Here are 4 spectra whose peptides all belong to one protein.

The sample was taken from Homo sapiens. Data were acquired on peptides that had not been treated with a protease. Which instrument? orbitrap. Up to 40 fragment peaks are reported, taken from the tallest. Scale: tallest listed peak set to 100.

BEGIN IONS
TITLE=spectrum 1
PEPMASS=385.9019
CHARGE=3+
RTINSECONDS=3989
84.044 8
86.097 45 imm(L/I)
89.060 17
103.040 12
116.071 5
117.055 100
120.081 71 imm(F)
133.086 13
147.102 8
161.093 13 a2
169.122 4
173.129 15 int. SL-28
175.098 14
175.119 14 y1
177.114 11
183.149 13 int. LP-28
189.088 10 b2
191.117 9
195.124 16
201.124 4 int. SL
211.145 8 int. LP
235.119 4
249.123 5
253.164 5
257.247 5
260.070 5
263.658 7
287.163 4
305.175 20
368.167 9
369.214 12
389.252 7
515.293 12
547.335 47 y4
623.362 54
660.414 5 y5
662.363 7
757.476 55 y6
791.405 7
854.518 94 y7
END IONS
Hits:
  TSLPPLPFKR | high, 99%

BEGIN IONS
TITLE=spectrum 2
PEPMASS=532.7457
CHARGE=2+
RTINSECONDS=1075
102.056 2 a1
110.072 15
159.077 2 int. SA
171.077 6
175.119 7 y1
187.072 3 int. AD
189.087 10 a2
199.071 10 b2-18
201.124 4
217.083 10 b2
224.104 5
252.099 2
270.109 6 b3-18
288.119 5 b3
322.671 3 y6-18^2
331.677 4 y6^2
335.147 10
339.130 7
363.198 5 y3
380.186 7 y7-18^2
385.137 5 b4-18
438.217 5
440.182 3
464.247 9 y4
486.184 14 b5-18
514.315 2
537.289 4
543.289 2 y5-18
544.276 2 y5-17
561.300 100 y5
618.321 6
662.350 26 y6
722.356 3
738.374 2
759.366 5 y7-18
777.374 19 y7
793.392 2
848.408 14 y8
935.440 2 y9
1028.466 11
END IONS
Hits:
  ESADTPTSTR | high, 99%

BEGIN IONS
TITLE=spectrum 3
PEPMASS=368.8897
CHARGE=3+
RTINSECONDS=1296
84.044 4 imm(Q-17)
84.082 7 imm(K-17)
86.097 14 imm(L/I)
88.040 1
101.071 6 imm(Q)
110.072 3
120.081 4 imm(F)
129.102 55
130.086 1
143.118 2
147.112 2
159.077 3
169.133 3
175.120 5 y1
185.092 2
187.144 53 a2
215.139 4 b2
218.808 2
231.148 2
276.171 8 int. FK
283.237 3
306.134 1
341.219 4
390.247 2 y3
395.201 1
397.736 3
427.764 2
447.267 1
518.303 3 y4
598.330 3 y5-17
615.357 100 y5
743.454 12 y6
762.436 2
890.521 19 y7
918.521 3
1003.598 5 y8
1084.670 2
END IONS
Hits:
  TIFKPQSKR | high, 99%

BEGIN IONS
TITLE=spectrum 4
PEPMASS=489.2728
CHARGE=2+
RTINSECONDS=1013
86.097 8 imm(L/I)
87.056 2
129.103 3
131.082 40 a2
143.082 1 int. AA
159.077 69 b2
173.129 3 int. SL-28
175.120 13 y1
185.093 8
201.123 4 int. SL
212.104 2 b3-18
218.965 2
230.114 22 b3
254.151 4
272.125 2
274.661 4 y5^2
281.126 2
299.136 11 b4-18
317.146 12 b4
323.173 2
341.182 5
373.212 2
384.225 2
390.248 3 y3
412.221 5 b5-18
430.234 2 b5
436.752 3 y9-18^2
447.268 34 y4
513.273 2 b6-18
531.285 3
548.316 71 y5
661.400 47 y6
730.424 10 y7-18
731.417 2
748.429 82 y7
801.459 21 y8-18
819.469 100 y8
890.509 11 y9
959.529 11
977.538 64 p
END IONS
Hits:
  SAASLTGSKR | high, 99%

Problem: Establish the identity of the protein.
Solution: Proliferation marker protein Ki-67 (MKI67, P46013).